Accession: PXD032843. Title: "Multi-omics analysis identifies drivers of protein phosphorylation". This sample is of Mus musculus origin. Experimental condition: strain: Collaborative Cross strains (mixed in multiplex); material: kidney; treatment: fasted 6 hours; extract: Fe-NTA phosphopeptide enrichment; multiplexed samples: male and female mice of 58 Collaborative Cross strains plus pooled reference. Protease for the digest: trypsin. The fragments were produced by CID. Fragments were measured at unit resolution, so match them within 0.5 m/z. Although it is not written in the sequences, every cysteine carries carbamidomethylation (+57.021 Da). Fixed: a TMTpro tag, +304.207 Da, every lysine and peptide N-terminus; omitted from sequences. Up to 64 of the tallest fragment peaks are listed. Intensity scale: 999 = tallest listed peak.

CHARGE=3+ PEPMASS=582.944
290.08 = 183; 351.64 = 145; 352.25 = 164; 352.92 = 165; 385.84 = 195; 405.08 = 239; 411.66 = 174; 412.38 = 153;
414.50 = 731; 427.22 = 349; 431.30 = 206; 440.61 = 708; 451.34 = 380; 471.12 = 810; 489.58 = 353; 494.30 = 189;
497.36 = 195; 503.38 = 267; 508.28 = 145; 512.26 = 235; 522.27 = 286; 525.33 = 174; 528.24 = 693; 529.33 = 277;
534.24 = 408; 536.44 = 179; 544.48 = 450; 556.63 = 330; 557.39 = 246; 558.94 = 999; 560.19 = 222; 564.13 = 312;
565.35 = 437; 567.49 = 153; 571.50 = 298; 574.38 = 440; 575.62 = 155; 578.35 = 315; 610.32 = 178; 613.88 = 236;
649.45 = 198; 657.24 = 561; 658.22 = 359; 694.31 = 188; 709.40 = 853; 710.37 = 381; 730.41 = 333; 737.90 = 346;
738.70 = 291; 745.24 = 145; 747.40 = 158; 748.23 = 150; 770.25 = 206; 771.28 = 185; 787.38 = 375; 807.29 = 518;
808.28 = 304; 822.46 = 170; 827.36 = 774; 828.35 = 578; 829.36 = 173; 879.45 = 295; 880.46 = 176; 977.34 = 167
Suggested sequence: GS[+79.9663]FMLGLETHDR (0.99)
Chemical formula: C66[13C]7H117N18[15N]2O25PS; Share of listed intensity explained: 35%; Bond coverage: 8 of 11; Precursor neutral mass: 1745.810 Da; Order not shown by the fragments: G1-F3, D11-R12
Labelled peaks: 290.08 = y2, 427.22 = y3, 528.24 = y4, 657.24 = y5, 385.84 = y6^2, 827.36 = y7, 414.50 = y7^2, 471.12 = y8^2, 536.44 = y9^2, 807.29 = b4, 977.34 = b6, 489.58 = b6^2, 431.30 = b2-98, 822.46 = b5-98, 879.45 = b6-98, 737.90 = b11-98^2, 529.33 = y4 13C, 808.28 = b4 13C, 880.46 = b6-98 13C